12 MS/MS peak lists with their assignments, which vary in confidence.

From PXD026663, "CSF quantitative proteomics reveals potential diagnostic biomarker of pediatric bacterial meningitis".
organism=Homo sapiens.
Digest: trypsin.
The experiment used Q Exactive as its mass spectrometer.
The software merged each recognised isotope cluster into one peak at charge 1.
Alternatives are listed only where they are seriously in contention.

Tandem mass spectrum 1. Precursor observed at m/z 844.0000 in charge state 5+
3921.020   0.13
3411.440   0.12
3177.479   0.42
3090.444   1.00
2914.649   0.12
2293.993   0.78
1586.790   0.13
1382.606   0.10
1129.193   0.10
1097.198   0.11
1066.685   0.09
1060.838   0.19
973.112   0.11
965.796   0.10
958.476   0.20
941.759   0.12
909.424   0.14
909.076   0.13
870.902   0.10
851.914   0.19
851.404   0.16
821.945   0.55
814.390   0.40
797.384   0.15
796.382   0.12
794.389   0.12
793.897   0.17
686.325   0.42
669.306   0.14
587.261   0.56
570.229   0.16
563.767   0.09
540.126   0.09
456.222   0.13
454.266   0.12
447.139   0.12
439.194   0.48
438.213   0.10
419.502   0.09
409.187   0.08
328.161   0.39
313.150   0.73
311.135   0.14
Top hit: QAQQMVQPQSPVAVSQSKPGC[Carbamidomethyl]YDN[Deamidated]GKHYQINQQWER
Estimated probability: 85%
Other possibilities: other, probability 15%
Elemental formula: C180H275N55O59S2
Bond coverage: 11 of 35
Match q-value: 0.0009
Protein match: Fibronectin (FN1, P02751)
Order not shown by the fragments: Q1-Q3, P8-Q9, P11-A13, V14-K18, P19-D23, G25-R36
Ions assigned:
m/z 1586.790: y12
m/z 793.897: y12++
m/z 851.404: y13++ +N[Deamidated]
m/z 2293.993: y18
m/z 941.759: y23+++
m/z 3090.444: y26 +PVA
m/z 3177.479: y27 +S
m/z 328.161: b3 +QAQ
m/z 456.222: b4 +Q
m/z 587.261: b5 +M
m/z 686.325: b6 +V
m/z 814.390: b7 +Q
m/z 311.135: b3-NH3
m/z 438.213: b4-H2O
m/z 439.194: b4-NH3
m/z 570.229: b5-NH3
m/z 669.306: b6-NH3
m/z 796.382: b7-H2O
m/z 313.150: internal PQS
m/z 454.266: internal PVAVS

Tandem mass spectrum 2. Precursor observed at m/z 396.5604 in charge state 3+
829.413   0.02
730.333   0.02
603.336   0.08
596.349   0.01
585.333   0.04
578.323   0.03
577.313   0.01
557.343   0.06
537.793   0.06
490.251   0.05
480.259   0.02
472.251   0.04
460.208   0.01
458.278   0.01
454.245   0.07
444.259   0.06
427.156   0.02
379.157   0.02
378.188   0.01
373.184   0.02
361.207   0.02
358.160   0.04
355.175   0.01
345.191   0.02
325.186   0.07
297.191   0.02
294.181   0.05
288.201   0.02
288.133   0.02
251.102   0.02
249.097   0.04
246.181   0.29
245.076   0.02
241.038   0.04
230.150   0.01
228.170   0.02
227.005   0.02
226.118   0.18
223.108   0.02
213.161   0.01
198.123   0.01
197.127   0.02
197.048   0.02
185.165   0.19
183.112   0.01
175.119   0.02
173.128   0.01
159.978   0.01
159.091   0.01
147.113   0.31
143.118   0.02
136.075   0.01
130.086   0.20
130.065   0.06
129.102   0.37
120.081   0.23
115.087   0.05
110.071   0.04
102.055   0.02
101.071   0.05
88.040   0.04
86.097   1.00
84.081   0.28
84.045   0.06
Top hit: LVD[Dehydrated]KFLEDVK
Estimated probability: 85%
Other possibilities: other, probability 15%
Elemental formula: C56H90N12O16
Bond coverage: 7 of 9
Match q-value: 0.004
Protein match: Alpha-1-antitrypsin (SERPINA1, P01009)
Order not shown by the fragments: D3-F5
Ions assigned:
m/z 147.113: y1 +K
m/z 246.181: y2 +V
m/z 361.207: y3 +D
m/z 490.251: y4 +E
m/z 603.336: y5 +L
m/z 537.793: y9++
m/z 213.161: b2 +LV
m/z 585.333: b5 +D[Dehydrated]KF
m/z 129.102: y1-H2O
m/z 130.086: y1-NH3
m/z 228.170: y2-H2O
m/z 185.165: a2
m/z 557.343: a5
m/z 198.123: internal D[Dehydrated]K-CO
m/z 226.118: internal D[Dehydrated]K
m/z 245.076: internal ED
m/z 325.186: internal VD[Dehydrated]K
m/z 358.160: internal LED
m/z 373.184: internal D[Dehydrated]KF
m/z 472.251: internal VD[Dehydrated]KF
m/z 84.045: immonium E-H2O
m/z 84.081: immonium K-NH3
m/z 86.097: immonium L/I
m/z 88.040: immonium D
m/z 102.055: immonium E
m/z 120.081: immonium F

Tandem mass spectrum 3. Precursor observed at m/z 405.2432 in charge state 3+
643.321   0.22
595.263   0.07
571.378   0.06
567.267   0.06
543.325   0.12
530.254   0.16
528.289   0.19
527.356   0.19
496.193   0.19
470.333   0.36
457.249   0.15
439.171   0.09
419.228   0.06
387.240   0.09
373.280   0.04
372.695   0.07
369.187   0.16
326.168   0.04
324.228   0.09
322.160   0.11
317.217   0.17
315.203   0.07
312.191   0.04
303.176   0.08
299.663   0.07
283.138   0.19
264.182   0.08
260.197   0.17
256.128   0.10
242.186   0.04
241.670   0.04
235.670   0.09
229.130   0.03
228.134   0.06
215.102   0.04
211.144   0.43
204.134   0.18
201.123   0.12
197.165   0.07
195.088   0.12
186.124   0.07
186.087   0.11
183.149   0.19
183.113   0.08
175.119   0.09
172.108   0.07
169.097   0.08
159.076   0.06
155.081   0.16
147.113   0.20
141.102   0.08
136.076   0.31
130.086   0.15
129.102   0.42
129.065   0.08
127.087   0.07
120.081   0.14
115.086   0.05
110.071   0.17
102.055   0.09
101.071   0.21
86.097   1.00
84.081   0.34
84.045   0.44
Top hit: [Carbamidomethyl]-SKEQLTPLIK
Estimated probability: 45%
Other possibilities: SK[Carbamidomethyl]EQLTPLIK, probability 25%; other, probability 30%
Localization is not certain.
Ions assigned, taking the likeliest candidate:
m/z 147.113: y1 +K
m/z 260.197: y2 +I
m/z 373.280: y3 +L
m/z 470.333: y4 +P
m/z 235.670: y4++
m/z 571.378: y5 +T
m/z 530.254: b4
m/z 372.695: b6++ +LT
m/z 129.102: y1-H2O
m/z 130.086: y1-NH3
m/z 242.186: y2-H2O
m/z 256.128: b2-NH3
m/z 312.191: internal LTP
m/z 324.228: internal PLI
m/z 84.045: immonium E-H2O
m/z 84.081: immonium K-NH3
m/z 86.097: immonium L/I
m/z 101.071: immonium Q
m/z 102.055: immonium E

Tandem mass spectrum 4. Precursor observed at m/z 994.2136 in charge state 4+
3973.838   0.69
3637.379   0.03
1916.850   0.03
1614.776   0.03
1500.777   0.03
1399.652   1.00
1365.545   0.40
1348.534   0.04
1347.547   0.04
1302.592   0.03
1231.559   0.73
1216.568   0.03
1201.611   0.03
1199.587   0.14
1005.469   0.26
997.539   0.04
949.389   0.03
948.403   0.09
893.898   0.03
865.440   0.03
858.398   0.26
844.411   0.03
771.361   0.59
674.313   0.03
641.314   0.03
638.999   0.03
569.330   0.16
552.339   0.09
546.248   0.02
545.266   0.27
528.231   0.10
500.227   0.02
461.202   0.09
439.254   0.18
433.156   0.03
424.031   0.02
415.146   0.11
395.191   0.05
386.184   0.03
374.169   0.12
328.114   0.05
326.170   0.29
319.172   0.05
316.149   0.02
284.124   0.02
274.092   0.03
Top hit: LHDNQN[Ammonia-loss]GWSGDSAPVELILSDETLPAPEFSPEPESGR
Estimated probability: 15%
Other possibilities: LHDN[Ammonia-loss]QNGWSGDSAPVELILSDETLPAPEFSPEPESGR, probability 15%; other, probability 70%
Localization is not certain.
Ions assigned, taking the likeliest candidate:
m/z 319.172: y3 +SGR
m/z 545.266: y5 +PE
m/z 674.313: y6 +E
m/z 771.361: y7 +P
m/z 386.184: y7++
m/z 858.398: y8 +S
m/z 1005.469: y9 +F
m/z 1231.559: y11 +PE
m/z 1302.592: y12 +A
m/z 1399.652: y13 +P
m/z 948.403: b8
m/z 1365.545: b13
m/z 1916.850: b18
m/z 528.231: y5-NH3
m/z 1347.547: b13-H2O
m/z 1348.534: b13-NH3
m/z 893.898: b17-NH3++
m/z 3973.838: precursor
m/z 316.149: internal LSD
m/z 326.170: internal PVE
m/z 374.169: internal PEF
m/z 395.191: internal PAPE
m/z 433.156: internal SDET
m/z 439.254: internal PVEL
m/z 461.202: internal PEFS
m/z 552.339: internal PVELI

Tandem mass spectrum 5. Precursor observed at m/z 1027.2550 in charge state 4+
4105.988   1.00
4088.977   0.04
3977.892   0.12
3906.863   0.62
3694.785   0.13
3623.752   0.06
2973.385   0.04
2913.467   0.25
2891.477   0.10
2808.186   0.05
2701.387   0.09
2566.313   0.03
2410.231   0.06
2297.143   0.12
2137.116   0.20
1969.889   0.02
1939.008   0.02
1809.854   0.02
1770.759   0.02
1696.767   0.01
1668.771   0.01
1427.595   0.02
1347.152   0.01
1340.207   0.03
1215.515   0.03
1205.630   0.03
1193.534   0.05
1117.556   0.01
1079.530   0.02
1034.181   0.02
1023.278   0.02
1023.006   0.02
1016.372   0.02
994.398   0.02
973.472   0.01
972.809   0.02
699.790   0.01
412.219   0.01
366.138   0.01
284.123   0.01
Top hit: KAPDAGGC[Carbamidomethyl]LHADPDLGVLC[Carbamidomethyl]PTGC[Carbamidomethyl]QLQEALLQQERPIR and a sodium ion in place of a proton (+21.982 Da), position not fixed by the fragments
Estimated probability: 40%
Other possibilities: other, probability 60%
Ions assigned:
m/z 1939.008: y16
m/z 2137.116: y18 +PT
m/z 2297.143: y19 +C[Carbamidomethyl]
m/z 2410.231: y20 +L
m/z 1205.630: y20++
m/z 2566.313: y22 +GV
m/z 1340.207: y23++ +L
m/z 2913.467: y25 +PD[Cation:Na]
m/z 1079.530: y28+++ +HAD
m/z 3623.752: y32
m/z 3694.785: y33 +A
m/z 3906.863: y35 +PD
m/z 3977.892: y36 +A
m/z 412.219: b4
m/z 1193.534: b12
m/z 1427.595: b14 +PD[Cation:Na]
m/z 1696.767: b17 +LGV
m/z 1809.854: b18 +L
m/z 1969.889: b19 +C[Carbamidomethyl]
m/z 1668.771: a17
m/z 1023.006: precursor-NH3++++
m/z 4105.988: precursor
m/z 284.123: internal APD

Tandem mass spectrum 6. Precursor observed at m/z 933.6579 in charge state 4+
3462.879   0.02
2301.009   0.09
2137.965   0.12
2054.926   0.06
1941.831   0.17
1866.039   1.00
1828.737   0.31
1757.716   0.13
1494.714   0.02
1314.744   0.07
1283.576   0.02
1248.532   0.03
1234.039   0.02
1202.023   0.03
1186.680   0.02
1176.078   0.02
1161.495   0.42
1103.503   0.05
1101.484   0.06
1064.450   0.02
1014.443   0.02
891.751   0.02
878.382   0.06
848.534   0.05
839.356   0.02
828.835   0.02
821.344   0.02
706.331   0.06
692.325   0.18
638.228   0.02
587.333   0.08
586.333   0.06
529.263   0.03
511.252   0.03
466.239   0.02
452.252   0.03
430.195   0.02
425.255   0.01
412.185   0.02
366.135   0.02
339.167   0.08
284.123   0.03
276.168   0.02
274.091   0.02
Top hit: ADDKVYPGEQYTYM[Oxidation]LLATEEQSPGEGDGNC[Carbamidomethyl]VTR with a sodium ion in place of a proton (+21.982 Da) (unlocalised)
Estimated probability: 85%
Other possibilities: ADDKVYP[Oxidation]GEQYTYMLLATEEQSPGEGDGNC[Carbamidomethyl]VTR with a sodium ion in place of a proton (+21.982 Da); the site is not settled, probability 5%
Localization is not certain.
Protein match: Ceruloplasmin (CP, P00450)
Ions assigned, taking the likeliest candidate:
m/z 276.168: y2 +TR
m/z 706.331: y6
m/z 821.344: y7 +D
m/z 878.382: y8 +G
m/z 1064.450: y10 +GE
m/z 1161.495: y11 +P
m/z 1248.532: y12 +S
m/z 828.835: y15++ +E[Cation:Na]EQ
m/z 1757.716: y16 +T
m/z 1828.737: y17 +A
m/z 1941.831: y18 +L
m/z 2054.926: y19 +L
m/z 1101.484: y20++ +M[Oxidation]
m/z 430.195: b4
m/z 529.263: b5 +V
m/z 692.325: b6 +Y
m/z 1103.503: b10
m/z 839.356: b14++
m/z 2301.009: y21-CH4SO
m/z 412.185: b4-H2O
m/z 511.252: b5-H2O
m/z 1234.039: b21-NH3++
m/z 284.123: internal PGE

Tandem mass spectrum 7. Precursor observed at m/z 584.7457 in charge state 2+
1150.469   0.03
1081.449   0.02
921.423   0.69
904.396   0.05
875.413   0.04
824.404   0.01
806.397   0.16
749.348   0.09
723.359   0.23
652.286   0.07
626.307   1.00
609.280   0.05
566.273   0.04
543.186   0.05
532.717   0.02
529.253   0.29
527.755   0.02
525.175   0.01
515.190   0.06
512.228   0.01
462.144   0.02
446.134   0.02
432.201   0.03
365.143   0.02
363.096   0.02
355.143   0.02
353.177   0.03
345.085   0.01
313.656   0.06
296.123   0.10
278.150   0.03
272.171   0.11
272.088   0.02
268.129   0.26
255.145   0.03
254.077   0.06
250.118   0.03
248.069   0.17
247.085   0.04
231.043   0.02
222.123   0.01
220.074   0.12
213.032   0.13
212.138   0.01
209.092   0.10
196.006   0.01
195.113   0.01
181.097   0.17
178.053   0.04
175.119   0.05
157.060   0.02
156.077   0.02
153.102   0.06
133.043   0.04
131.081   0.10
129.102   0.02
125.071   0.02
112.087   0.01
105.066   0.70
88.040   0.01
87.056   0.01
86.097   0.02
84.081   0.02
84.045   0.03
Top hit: SC[Carbamidomethyl]DT[Dehydrated]PPPC[Carbamidomethyl]PR
Estimated probability: 85%
Other possibilities: other, probability 15%
Elemental formula: C47H73N15O16S2
Bond coverage: 9 of 9
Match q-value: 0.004
Protein match: Immunoglobulin heavy constant gamma 3 (IGHG3, P01860)
Order not shown by the fragments: none
Ions assigned:
m/z 175.119: y1 +R
m/z 272.171: y2 +P
m/z 432.201: y3 +C[Carbamidomethyl]
m/z 529.253: y4 +P
m/z 626.307: y5 +P
m/z 313.656: y5++
m/z 723.359: y6 +P
m/z 806.397: y7 +T[Dehydrated]
m/z 921.423: y8 +D
m/z 1081.449: y9 +C[Carbamidomethyl]
m/z 248.069: b2 +SC[Carbamidomethyl]
m/z 363.096: b3 +D
m/z 446.134: b4 +T[Dehydrated]
m/z 543.186: b5 +P
m/z 255.145: y2-NH3
m/z 512.228: y4-NH3
m/z 609.280: y5-NH3
m/z 904.396: y8-NH3
m/z 532.717: y9-NH3++
m/z 345.085: b3-H2O
m/z 525.175: b5-H2O
m/z 220.074: a2
m/z 515.190: a5
m/z 153.102: internal T[Dehydrated]P-CO
m/z 181.097: internal T[Dehydrated]P
m/z 195.113: internal PP
m/z 278.150: internal T[Dehydrated]PP
m/z 296.123: internal DT[Dehydrated]P
m/z 355.143: internal PPC[Carbamidomethyl]
m/z 88.040: immonium D
m/z 112.087: immonium R-NH3
m/z 133.043: immonium C(cam)

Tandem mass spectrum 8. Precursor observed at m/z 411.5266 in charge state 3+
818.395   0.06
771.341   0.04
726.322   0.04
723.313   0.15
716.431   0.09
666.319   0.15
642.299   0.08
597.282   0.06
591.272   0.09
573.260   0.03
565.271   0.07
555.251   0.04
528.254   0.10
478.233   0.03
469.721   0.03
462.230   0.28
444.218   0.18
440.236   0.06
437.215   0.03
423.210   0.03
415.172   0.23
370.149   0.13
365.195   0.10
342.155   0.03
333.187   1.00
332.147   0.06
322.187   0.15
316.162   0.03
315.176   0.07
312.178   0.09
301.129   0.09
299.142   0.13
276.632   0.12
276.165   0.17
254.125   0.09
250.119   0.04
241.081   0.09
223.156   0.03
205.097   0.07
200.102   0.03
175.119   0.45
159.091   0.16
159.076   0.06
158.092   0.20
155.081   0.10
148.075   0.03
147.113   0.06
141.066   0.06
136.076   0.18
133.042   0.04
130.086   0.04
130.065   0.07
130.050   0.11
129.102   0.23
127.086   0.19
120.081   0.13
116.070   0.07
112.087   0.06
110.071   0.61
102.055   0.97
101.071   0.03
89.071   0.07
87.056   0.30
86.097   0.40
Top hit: [Carbamidomethyl]-GYHLNEEGTR
Estimated probability: 70%
Other possibilities: other, probability 30%
Ions assigned:
m/z 175.119: y1 +R
m/z 276.165: y2 +T
m/z 333.187: y3 +G
m/z 462.230: y4 +E
m/z 591.272: y5 +E
m/z 818.395: y7 +LN
m/z 478.233: y8++ +H
m/z 415.172: b3 +[Carbamidomethyl]-GYH
m/z 528.254: b4 +L
m/z 642.299: b5 +N
m/z 771.341: b6 +E
m/z 158.092: y1-NH3
m/z 315.176: y3-H2O
m/z 316.162: y3-NH3
m/z 444.218: y4-H2O
m/z 573.260: y5-H2O
m/z 469.721: y8-NH3++
m/z 87.056: a1
m/z 250.119: a2
m/z 141.066: internal GT-H2O
m/z 159.076: internal GT
m/z 301.129: internal YH
m/z 365.195: internal HLN
m/z 86.097: immonium L/I
m/z 102.055: immonium E
m/z 110.071: immonium H
m/z 112.087: immonium R-NH3
m/z 136.076: immonium Y

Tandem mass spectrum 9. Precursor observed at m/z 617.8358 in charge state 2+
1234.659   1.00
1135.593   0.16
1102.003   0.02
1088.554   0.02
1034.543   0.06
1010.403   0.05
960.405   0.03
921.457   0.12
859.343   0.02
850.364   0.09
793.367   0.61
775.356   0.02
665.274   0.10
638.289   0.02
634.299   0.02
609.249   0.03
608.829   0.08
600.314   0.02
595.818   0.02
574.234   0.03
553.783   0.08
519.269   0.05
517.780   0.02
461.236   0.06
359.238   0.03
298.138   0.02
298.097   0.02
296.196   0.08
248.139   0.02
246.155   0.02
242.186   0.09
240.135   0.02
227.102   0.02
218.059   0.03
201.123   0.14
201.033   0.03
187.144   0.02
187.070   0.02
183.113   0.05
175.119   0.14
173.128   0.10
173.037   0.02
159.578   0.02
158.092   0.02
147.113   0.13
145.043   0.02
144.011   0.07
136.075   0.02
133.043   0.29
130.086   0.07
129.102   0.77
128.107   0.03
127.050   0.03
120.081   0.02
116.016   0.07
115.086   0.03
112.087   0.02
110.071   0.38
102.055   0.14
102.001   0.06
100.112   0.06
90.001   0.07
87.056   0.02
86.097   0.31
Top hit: VTIKPAPETEK and a sodium ion in place of a proton (+21.982 Da), position not fixed by the fragments
Estimated probability: 90%
Other possibilities: none found
Protein match: Complement C3 (C3, P01024)
Ions assigned:
m/z 147.113: y1 +K
m/z 298.138: y2 +E[Cation:Na]
m/z 793.367: y7
m/z 921.457: y8 +K
m/z 461.236: y8++
m/z 1034.543: y9 +I
m/z 517.780: y9++
m/z 1135.593: y10 +T
m/z 201.123: b2 +VT
m/z 1088.554: b10
m/z 129.102: y1-H2O
m/z 130.086: y1-NH3
m/z 775.356: y7-H2O
m/z 183.113: b2-H2O
m/z 296.196: b3-H2O
m/z 173.128: a2
m/z 608.829: precursor-H2O++
m/z 1234.659: precursor
m/z 86.097: immonium L/I
m/z 102.055: immonium E

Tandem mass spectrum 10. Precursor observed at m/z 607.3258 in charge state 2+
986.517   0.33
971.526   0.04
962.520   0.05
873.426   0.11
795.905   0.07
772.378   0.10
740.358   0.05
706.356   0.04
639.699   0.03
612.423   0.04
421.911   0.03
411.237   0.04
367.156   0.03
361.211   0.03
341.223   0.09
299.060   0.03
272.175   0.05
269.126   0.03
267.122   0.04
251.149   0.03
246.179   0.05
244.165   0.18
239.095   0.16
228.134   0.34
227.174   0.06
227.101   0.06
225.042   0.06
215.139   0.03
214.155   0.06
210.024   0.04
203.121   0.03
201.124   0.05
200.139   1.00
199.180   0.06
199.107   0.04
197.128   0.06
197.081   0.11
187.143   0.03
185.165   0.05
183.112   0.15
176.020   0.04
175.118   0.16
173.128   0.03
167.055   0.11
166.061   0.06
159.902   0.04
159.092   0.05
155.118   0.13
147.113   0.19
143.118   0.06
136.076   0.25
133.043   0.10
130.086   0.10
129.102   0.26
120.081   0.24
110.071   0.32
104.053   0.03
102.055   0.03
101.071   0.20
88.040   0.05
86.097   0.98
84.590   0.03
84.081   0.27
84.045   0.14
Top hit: NILTSN[Ammonia-loss]NIDVK
Estimated probability: 35%
Other possibilities: NILTSNN[Ammonia-loss]IDVK, probability 35%; other, probability 30%
Localization is not certain.
Ions assigned, taking the likeliest candidate:
m/z 147.113: y1 +K
m/z 246.179: y2 +V
m/z 361.211: y3 +D
m/z 772.378: y7
m/z 873.426: y8 +T
m/z 986.517: y9 +L
m/z 228.134: b2 +NI
m/z 341.223: b3 +L
m/z 740.358: b7
m/z 129.102: y1-H2O
m/z 130.086: y1-NH3
m/z 200.139: a2
m/z 187.143: internal LT-CO
m/z 197.128: internal LT-H2O
m/z 199.180: internal IL-CO
m/z 215.139: internal LT
m/z 227.174: internal IL
m/z 84.081: immonium K-NH3
m/z 86.097: immonium L/I
m/z 88.040: immonium D

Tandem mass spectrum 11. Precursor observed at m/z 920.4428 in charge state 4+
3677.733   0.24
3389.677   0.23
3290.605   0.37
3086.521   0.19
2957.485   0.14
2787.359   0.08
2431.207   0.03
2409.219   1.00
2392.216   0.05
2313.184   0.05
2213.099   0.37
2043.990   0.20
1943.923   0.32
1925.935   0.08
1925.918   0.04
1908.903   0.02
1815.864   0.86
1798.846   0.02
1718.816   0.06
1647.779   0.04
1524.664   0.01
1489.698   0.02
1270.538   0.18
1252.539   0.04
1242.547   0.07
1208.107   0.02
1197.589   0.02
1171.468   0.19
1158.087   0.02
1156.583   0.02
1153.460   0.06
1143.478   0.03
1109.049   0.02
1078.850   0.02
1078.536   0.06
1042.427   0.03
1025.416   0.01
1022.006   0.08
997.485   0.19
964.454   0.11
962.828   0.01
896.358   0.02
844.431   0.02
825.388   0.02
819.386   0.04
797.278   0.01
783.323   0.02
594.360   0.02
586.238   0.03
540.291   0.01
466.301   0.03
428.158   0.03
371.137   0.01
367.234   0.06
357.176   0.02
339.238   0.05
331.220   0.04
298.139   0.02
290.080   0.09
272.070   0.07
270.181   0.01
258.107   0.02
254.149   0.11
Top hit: EC[Carbamidomethyl]VGFEAVQEVPVGLVQPASATLYDYYNPERR, carrying a sodium ion in place of a proton (+21.982 Da) at an undetermined site
Estimated probability: 90%
Other possibilities: none found
Ions assigned:
m/z 331.220: y2 +RR
m/z 997.485: y7
m/z 1489.698: y11
m/z 1647.779: y13 +SA
m/z 1718.816: y14 +A
m/z 1815.864: y15 +P
m/z 1943.923: y16 +Q
m/z 1022.006: y17++ +V
m/z 1078.536: y18++ +L
m/z 2213.099: y19 +G
m/z 1156.583: y20++ +V
m/z 2409.219: y21 +P
m/z 2787.359: y24 +QE[Cation:Na]V
m/z 2957.485: y26 +AV
m/z 3086.521: y27 +E
m/z 3290.605: y29 +GF
m/z 3389.677: y30 +V
m/z 290.080: b2 +EC[Carbamidomethyl]
m/z 1171.468: b10
m/z 1270.538: b11 +V
m/z 540.291: y4-NH3
m/z 1798.846: y15-NH3
m/z 1925.918: y16-H2O
m/z 272.070: b2-H2O
m/z 371.137: b3-H2O
m/z 428.158: b4-H2O
m/z 1153.460: b10-H2O
m/z 1143.478: a10
m/z 1242.547: a11
m/z 254.149: internal PVG
m/z 270.181: internal VGL
m/z 367.234: internal PVGL
m/z 466.301: internal PVGLV
m/z 594.360: internal PVGLVQ

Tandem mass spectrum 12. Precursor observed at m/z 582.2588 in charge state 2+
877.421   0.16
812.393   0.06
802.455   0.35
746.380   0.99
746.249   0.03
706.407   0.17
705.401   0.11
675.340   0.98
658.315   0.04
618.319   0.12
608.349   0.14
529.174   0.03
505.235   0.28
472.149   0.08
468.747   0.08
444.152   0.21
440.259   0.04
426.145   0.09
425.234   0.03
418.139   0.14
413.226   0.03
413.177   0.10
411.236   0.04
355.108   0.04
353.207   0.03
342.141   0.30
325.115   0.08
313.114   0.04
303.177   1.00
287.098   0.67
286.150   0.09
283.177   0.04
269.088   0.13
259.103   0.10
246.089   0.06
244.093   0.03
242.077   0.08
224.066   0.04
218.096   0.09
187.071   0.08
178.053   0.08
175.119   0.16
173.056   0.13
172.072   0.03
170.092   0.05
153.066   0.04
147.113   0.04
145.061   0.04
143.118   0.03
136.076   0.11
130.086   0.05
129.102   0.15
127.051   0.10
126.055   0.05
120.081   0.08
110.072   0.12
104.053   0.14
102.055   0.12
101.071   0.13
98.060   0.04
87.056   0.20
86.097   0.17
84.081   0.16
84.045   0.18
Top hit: N[Deamidated]GNMAGISDQR
Estimated probability: 95%
Other possibilities: none found
Elemental formula: C44H74N16O19S
Bond coverage: 8 of 10
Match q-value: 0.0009
Protein match: Heparin cofactor 2 (SERPIND1, P05546)
Order not shown by the fragments: N1-G2, S8-D9
Ions assigned:
m/z 175.119: y1 +R
m/z 303.177: y2 +Q
m/z 505.235: y4 +SD
m/z 618.319: y5 +I
m/z 675.340: y6 +G
m/z 746.380: y7 +A
m/z 877.421: y8 +M
m/z 173.056: b2 +N[Deamidated]G
m/z 287.098: b3 +N
m/z 418.139: b4 +M
m/z 286.150: y2-NH3
m/z 658.315: y6-NH3
m/z 269.088: b3-H2O
m/z 472.149: b5-NH3
m/z 529.174: b6-NH3
m/z 145.061: a2
m/z 259.103: a3
m/z 172.072: internal GN
m/z 218.096: internal NM-CO
m/z 244.093: internal DQ
m/z 246.089: internal NM
m/z 84.045: immonium Q-NH3
m/z 86.097: immonium L/I
m/z 87.056: immonium N
m/z 101.071: immonium Q
m/z 104.053: immonium M